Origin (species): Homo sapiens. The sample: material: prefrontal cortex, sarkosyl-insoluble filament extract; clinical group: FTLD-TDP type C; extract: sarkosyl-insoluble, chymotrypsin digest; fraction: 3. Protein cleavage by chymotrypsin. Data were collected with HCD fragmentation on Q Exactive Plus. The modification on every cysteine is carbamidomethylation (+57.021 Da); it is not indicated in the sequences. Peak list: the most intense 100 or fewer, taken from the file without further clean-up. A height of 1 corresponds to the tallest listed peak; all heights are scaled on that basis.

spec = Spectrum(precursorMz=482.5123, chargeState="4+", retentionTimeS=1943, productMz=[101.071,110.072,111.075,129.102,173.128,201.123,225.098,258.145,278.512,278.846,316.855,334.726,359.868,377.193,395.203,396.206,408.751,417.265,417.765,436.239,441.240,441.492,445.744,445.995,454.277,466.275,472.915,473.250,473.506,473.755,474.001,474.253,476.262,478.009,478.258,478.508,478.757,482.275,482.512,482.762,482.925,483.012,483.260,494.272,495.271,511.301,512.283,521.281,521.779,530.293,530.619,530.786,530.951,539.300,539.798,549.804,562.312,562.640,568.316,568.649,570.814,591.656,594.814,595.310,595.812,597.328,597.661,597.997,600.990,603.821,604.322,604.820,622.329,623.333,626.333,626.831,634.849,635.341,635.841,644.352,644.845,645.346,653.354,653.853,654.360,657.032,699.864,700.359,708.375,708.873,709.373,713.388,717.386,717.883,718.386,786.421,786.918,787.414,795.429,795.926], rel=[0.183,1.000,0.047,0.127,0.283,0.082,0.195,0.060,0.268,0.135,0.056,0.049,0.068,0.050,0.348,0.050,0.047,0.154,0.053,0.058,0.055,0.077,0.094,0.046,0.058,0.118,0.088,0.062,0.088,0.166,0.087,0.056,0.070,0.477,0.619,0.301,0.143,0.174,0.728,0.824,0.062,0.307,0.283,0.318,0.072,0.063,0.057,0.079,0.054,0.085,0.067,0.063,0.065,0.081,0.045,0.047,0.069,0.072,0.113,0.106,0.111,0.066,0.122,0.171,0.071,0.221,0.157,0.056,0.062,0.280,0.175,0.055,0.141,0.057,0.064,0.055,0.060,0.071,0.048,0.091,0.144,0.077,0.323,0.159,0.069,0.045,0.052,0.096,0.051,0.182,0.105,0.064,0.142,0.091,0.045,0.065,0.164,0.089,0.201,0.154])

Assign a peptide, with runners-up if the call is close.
{"HSIGVQVEEDKRRARF": 0.99}

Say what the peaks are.
417.27 is y6++; 278.51 is y6+++; 316.86 is y7+++; 539.30 is y8++; 359.87 is y8+++; 603.82 is y9++; 653.35 is y10++; 717.39 is y11++; 795.43 is y13++; 530.62 is y13+++; 568.32 is y14+++; 597.33 is y15+++; 225.10 is b2+; 395.20 is b4+; 494.27 is b5+; 622.33 is b6+; 408.75 is y6-NH3++; 530.29 is y8-H2O++; 530.79 is y8-NH3++; 594.81 is y9-H2O++; 595.31 is y9-NH3++; 644.35 is y10-H2O++; 644.85 is y10-NH3++; 708.38 is y11-H2O++; 708.87 is y11-NH3++; 786.42 is y13-H2O++; 786.92 is y13-NH3++; 377.19 is b4-H2O+; 476.26 is b5-H2O+; 466.28 is a5+; 478.01 is parent-H2O++++; 478.26 is parent-NH3++++; 482.51 is parent++++; 173.13 is int. SI-CO; 201.12 is int. SI; 258.15 is int. SIG; 101.07 is immonium Q; 110.07 is immonium H; 111.08 is immonium H iso1; 278.85 is y6+++ iso1; 396.21 is b4+ iso1; 417.77 is y6++ iso1; 478.51 is parent-NH3++++ iso1; 478.76 is parent-NH3++++ iso2; 482.76 is parent++++ iso1; 483.01 is parent++++ iso2; 483.26 is parent++++ iso3; 495.27 is b5+ iso1; 530.95 is y13+++ iso1; 539.80 is y8++ iso1; 568.65 is y14+++ iso1; 595.81 is y9-NH3++ iso1; 597.66 is y15+++ iso1; 598.00 is y15+++ iso2; 604.32 is y9++ iso1; 604.82 is y9++ iso2; 623.33 is b6+ iso1; 645.35 is y10-NH3++ iso1; 653.85 is y10++ iso1; 654.36 is y10++ iso2; 709.37 is y11-NH3++ iso1; 717.88 is y11++ iso1; 718.39 is y11++ iso2; 787.41 is y13-NH3++ iso1; 795.93 is y13++ iso1

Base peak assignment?
The identity of the m/z 110.072 peak is immonium H: the immonium ion of histidine.

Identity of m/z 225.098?
The ion b2+ accounts for m/z 225.098: the first 2 residues (HS), charge 1+.

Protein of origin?
Disks large-associated protein 3 (DLGAP3, O95886), residues 656 to 671.